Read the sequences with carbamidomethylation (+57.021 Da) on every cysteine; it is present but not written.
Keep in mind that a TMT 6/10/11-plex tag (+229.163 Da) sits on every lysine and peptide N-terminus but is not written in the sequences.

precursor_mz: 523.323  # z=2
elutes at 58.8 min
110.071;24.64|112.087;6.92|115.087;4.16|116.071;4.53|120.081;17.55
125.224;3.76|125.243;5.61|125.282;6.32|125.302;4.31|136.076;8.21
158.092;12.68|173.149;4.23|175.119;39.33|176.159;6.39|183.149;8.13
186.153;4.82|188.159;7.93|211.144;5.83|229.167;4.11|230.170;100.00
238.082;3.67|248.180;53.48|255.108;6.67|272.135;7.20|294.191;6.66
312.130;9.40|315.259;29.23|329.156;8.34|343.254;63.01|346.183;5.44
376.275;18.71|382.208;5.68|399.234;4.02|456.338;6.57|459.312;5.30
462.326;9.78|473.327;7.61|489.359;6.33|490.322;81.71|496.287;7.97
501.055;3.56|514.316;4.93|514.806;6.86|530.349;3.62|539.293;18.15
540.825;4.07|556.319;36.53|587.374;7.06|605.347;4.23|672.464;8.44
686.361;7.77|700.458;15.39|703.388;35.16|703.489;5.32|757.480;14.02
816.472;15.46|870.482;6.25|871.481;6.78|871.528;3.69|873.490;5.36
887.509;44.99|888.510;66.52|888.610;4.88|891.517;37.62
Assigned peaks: imm. R-NH3 at 112.087 | imm. F at 120.081 | y1-NH3 at 158.092 | y1 at 175.119 | int PL-CO at 183.149 | int PL at 211.144 | whole tag at 230.170 | y2-NH3 at 272.135 | a1 at 315.259 | y3-NH3 at 329.156 | b1 at 343.254 | y3 at 346.183 | int PLGN at 382.208 | a2 at 462.326 | b2 at 490.322 | prec-H2O(2+) at 514.316 | prec-NH3(2+) at 514.806 | y5-NH3 at 539.293 | y5 at 556.319 | b3 at 587.374 | a4 at 672.464 | y6-NH3 at 686.361 | b4 at 700.458 | y6 at 703.388 | b5 at 757.480 | b6 at 871.528
Best hit: LFPLGNR
ID confidence: 0.99
Theoretical neutral mass: 1044.6283 Da
Matched intensity: 56%
Precursor neutral mass: 1044.631 Da
Residues the ladder does not order: none

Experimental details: Source organism: Gadus morhua. Juvenile male Atlantic cod were injected with the Ppar agonists WY-14,643 or GW501516 at low and high dose, or with solvent control. Liver proteomics with TMT 10-plex labelling was used to study effects on lipid metabolism. Experimental condition: material: liver. Cleavage enzyme: trypsin. MS/MS on Q Exactive, fragmentation by HCD.